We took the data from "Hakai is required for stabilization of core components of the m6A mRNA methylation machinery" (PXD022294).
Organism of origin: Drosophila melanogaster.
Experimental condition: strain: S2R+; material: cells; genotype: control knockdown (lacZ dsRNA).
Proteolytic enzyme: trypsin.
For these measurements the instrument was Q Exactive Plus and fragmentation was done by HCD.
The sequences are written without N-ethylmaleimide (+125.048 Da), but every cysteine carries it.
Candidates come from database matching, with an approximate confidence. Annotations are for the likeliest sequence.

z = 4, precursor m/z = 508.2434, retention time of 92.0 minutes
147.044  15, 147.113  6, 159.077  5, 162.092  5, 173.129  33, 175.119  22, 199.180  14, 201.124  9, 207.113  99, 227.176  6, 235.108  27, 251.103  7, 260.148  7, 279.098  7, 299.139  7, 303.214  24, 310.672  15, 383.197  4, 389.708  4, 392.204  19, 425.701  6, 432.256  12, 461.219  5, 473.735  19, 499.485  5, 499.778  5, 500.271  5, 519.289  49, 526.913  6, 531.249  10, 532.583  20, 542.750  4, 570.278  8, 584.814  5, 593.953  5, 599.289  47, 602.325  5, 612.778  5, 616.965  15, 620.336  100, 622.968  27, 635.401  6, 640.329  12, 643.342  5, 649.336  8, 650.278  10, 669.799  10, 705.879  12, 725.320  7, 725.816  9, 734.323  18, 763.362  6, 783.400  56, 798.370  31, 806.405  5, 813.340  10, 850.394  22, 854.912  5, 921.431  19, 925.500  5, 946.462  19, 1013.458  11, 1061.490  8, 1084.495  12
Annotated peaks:
620.336	y5
207.113	a2
783.400	y6
519.289	y4
599.289	y14+++
173.129	internal SL-CO
798.370	y12++
235.108	b2
622.968	y15+++
303.214	y2
175.119	y1
532.583	y12+++
473.735	y7++
392.204	y6++
946.462	y7
734.323	y11++
310.672	y5++
432.256	y3
1084.495	b9
531.249	y8++
669.799	y10++
201.124	internal SL
725.816	y11-NH3++
1061.490	y8
570.278	y13+++
251.103	internal YD-CO
260.148	y4++
279.098	internal YD
725.320	y11-H2O++
159.077	internal AS
806.405	b7
602.325	y5-H2O
612.778	y9++
854.912	y13++
383.197	y6-H2O++
542.750	b9++
Putative IDs:
* YASLKENYDYYTSEKR 0.99
Share of listed intensity explained: 76%; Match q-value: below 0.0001; Stretches of unproven order: none